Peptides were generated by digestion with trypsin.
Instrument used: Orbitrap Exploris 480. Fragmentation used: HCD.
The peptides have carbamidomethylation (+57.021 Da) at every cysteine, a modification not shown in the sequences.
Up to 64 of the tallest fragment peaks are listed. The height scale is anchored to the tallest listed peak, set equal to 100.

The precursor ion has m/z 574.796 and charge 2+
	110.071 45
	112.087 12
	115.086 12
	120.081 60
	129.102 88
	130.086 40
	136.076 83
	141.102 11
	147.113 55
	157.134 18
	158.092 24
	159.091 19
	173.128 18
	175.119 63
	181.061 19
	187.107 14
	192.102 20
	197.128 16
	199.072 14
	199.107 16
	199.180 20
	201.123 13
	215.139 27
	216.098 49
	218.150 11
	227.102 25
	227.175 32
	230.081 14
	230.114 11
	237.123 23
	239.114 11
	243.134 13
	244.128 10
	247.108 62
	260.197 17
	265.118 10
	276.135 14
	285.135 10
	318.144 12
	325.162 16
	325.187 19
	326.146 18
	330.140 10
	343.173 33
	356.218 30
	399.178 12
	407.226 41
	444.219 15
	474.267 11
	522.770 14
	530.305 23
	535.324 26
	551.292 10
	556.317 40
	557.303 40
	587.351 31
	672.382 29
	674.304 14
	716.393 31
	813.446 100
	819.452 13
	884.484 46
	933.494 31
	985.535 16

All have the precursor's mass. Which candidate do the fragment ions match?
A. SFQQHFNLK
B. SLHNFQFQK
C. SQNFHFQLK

C

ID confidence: very strong
Peak annotations:
mz,ion
110.071,Imm-H
120.081,Imm-F
129.102,y1-H2O+
130.086,y1-NH3+
147.113,y1+
199.072,b2-NH3+
216.098,b2+
260.197,y2+
330.140,b3+
399.178,int NFH
522.770,y8-NH3++
535.324,y4+
672.382,y5+
819.452,y6+
933.494,y7+